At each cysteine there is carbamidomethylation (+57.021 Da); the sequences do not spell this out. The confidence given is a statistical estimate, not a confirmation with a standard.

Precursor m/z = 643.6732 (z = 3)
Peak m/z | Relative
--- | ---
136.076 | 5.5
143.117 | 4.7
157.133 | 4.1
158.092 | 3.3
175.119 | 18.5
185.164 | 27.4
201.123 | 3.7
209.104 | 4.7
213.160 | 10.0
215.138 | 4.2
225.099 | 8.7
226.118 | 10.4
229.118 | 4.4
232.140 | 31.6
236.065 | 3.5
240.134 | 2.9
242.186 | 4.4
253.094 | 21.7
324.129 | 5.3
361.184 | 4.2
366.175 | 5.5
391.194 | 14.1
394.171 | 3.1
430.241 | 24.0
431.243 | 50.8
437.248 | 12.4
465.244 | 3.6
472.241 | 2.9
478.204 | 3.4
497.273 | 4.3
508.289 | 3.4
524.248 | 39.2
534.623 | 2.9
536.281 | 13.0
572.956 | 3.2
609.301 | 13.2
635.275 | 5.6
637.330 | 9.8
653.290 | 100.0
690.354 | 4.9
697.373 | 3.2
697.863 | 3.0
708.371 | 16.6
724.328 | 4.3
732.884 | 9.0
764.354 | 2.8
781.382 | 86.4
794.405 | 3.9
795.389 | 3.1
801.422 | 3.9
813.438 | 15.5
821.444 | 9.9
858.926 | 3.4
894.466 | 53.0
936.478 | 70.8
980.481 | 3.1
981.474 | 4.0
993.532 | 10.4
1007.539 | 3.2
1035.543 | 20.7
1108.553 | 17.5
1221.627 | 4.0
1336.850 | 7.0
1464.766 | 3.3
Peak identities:
y1 +R: 175.119
y2 +G: 232.140
y3 +E: 361.184
y4 +Y: 524.248
y5 +E: 653.290
y6 +K: 781.382
y6^2: 391.194
y7 +L: 894.466
y8 +V: 993.532
y8^2: 497.273
y9 +D: 1108.553
y10 +L: 1221.627
y12^2 +TA: 697.373
y13 +A: 1464.766
y13^2: 732.884
y14^2 +H: 801.422
y15^2 +D: 858.926
y15^3: 572.956
b2 +VL: 213.160
b4 +DH: 465.244
b5 +A: 536.281
b6 +T: 637.330
b7 +A: 708.371
b8 +L: 821.444
b9 +D: 936.478
b10 +V: 1035.543
y1-17: 158.092
y5-18: 635.275
y6-17: 764.354
b7-18: 690.354
a2: 185.164
a4: 437.248
a5: 508.289
internal LD-28: 201.123
internal HA: 209.104
internal DH-28: 225.099
internal LD: 229.118
internal LK: 242.186
internal DH: 253.094
internal DHA: 324.129
internal LDH: 366.175
Imm-Y: 136.076
Possible identities:
  VLDHATALDVLKEYEGR (prob. 0.99)
Modifications: none | Chemical formula: C85H137N23O28 | Error: -1.3 ppm | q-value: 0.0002 | Protein: Inosine-5'-monophosphate dehydrogenase (BJF96_g4353, A0A444S9X2) | Protein's organism: Verticillium dahliae | Observed mass: 1927.998 Da | Stretches of unproven order: V1-L2

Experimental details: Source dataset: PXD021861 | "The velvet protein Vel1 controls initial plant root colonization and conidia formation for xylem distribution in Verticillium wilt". Sample origin: Verticillium dahliae JR2. Sample details: strain: JR2; material: mycelium; medium: potato dextrose medium; time: 72 h growth; extract: GFP-Trap affinity pull-down. Enzyme used for proteolysis: trypsin. What were the spectra measured on? Q Exactive HF. Where isotope peaks gave a fragment's charge, it was converted to its singly charged m/z.